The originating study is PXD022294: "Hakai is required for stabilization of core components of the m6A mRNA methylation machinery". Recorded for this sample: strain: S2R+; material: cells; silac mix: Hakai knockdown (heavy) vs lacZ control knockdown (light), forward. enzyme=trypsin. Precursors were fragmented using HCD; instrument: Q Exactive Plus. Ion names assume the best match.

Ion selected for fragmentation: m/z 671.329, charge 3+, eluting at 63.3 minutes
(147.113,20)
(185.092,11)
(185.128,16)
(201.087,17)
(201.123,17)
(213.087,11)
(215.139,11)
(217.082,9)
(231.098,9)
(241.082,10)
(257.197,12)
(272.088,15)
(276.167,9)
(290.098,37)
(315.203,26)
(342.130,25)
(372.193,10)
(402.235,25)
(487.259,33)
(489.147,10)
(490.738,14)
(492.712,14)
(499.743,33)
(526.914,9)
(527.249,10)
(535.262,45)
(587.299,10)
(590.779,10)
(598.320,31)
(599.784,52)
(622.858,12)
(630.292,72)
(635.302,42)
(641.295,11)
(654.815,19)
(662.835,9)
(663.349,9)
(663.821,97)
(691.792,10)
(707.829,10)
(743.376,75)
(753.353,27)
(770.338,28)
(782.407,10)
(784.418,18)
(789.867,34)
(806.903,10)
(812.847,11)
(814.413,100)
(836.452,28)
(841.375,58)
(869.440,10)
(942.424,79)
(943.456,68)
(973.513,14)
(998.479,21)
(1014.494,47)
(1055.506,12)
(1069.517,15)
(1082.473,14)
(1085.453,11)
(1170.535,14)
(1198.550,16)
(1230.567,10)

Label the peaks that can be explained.
y1 +K: 147.113
y3 +PA: 315.203
y4 +S: 402.235
y5 +C[Nethylmaleimide]: 630.292
y6 +L: 743.376
y6²⁺: 372.193
y7 +A: 814.413
y8 +E: 943.456
y9 +A: 1014.494
y11 +SE: 1230.567
y13²⁺ +PS: 707.829
b2 +KK: 257.197
b5 +PED: 598.320
b7 +PS: 782.407
b8 +S: 869.440
b9 +E: 998.479
b9²⁺: 499.743
b10 +A: 1069.517
b10²⁺: 535.262
b11 +E: 1198.550
b11²⁺: 599.784
b12²⁺ +A: 635.302
y2-NH3: 201.123
b9-H2O²⁺: 490.738
b11-H2O²⁺: 590.779
int(PS): 185.092
int(AL): 185.128
int(EA): 201.087
int(DP): 213.087
int(SE): 217.082
int(PED): 342.130

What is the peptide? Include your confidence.
KKPEDPSSEAEALC[Nethylmaleimide]SPAK
Confidence in the match: 0.99

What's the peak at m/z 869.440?
The m/z 869.440 peak is b8, meaning the first 8 residues (KKPEDPSS), charge 1+.